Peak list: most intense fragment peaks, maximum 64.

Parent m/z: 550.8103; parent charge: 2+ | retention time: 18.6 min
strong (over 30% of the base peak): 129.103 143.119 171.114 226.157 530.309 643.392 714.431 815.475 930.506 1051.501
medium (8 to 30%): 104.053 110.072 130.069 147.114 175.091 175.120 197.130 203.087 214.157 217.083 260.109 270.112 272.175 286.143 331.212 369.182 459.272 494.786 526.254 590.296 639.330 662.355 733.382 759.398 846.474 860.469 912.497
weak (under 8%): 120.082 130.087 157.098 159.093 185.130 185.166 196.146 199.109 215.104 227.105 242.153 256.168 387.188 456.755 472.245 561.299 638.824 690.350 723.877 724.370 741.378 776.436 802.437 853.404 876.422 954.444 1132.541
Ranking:
1. AVDTALAQGVR (prob. 0.99)
Mass error: +6.8 ppm | Share of listed intensity explained: 56% | Backbone bonds with an ion: 8 of 10 | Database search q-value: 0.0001 | From protein: Glycoside hydrolase family 42 N-terminal domain-containing protein (C3Y92_16805, A0A4P6HQ27) | Residues: 83-93 | Precursor neutral mass: 1099.606 Da | Order not fixed by the main ion series: A1-V2, G9-V10
Peak assignments: 143.119 a2, 930.506 y9, 129.103 int(GV-CO), 643.392 y6, 530.309 y5, 171.114 b2, 714.431 y7, 815.475 y8, 175.120 y1, 912.497 y9-H2O, 459.272 y4, 286.143 b3, 331.212 y3, 217.083 int(DT), 369.182 b4-H2O, 387.188 b4, 456.755 y9-H2O++, 256.168 int(ALA), 185.130 int(AL), 215.104 int(VD), 157.098 int(GV)

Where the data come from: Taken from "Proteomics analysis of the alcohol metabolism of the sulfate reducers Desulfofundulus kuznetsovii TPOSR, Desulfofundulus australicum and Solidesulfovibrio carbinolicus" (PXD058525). Sample details: material: cells; genotype: wild type; treatment: electron donor: methanol; dose: 20 mM; medium: sulfate basal medium with cobalt and vitamin B12; time: mid-exponential phase. The protease used was trypsin. Spectra were recorded on Orbitrap Exploris 480 using HCD fragmentation.